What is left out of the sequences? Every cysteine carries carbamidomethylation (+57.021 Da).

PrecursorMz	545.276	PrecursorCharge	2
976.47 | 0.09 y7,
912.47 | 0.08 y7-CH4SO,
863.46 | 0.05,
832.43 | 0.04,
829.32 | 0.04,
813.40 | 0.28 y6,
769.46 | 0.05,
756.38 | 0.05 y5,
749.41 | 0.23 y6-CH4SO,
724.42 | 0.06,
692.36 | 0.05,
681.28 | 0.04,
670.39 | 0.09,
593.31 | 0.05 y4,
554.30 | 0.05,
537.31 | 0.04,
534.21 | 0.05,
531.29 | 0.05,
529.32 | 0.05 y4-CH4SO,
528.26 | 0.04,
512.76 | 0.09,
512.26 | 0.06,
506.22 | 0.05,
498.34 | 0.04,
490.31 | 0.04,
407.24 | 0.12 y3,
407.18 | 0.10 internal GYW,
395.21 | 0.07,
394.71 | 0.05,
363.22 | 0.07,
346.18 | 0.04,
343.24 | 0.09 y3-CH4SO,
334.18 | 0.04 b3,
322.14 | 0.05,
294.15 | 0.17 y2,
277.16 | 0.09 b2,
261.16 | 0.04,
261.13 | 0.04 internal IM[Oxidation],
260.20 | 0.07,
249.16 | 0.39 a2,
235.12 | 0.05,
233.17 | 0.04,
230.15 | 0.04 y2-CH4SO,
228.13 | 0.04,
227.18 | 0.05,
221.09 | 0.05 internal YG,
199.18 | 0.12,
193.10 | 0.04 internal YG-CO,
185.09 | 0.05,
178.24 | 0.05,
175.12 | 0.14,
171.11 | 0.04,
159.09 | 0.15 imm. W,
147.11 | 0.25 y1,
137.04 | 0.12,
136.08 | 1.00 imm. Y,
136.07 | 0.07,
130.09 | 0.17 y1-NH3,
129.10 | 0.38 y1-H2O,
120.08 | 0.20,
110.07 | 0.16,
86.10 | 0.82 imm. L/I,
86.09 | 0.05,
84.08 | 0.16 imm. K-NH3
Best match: LYGYWIM[Oxidation]K
ID confidence: secure
Modified residues: oxidation on M7
Chemical formula: C54H76N10O12S
Monoisotopic mass: 1088.5365 Da
Cleavages seen: 7 of 7
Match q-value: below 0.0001
Measured neutral mass: 1088.537 Da
Order not fixed by the main ion series: none
Further peaks fit a co-eluting peptide: TGYVGDIIPR/2 at m/z 545.80, with 175.12: y1 | 322.14: b3 | 498.34: y4 | 670.39: y6 | 769.46: y7

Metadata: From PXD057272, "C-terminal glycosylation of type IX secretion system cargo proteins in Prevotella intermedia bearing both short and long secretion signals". This sample is of Prevotella intermedia ATCC 25611 = DSM 20706 origin. The sample: strain: ATCC 25611; medium: brain-heart infusion and tryptic soy broth with hemin, vitamin K and cysteine; time: 24 h growth. Cleaved with trypsin. Mass spectrometer: Orbitrap Fusion Lumos.